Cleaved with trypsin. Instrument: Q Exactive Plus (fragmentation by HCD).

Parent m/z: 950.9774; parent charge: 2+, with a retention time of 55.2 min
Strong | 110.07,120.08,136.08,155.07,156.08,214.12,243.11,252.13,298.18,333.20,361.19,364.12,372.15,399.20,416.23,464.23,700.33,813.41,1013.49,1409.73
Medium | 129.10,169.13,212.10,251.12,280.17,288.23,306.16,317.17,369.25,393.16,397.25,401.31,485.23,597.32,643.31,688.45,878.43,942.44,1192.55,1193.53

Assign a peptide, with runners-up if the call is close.
GGVFMPSLVAEIGSAIESH
Assignment confidence: very high, 99%

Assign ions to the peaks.
110.07 immonium H | 120.08 immonium F | 156.08 y1+ | 214.12 b3+ | 243.11 y2+ | 280.17 internal PSL-H2O | 298.18 internal PSL | 361.19 b4+ | 372.15 y3+ | 397.25 internal PSLV | 485.23 y4+ | 643.31 y6+ | 700.33 y7+ | 813.41 y8+ | 942.44 y9+ | 1013.49 y10+ | 1409.73 y14+

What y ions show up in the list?
y1, y2, y3, y4, y6, y7, y8, y9, y10 and y14.

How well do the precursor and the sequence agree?
From the calculated m/z, 950.9773, an error of +0.1 ppm follows.

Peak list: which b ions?
b3 and b4.

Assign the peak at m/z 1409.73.
For m/z 1409.73, the assignment is y14+: the last 14 residues (PSLVAEIGSAIESH), charge 1+.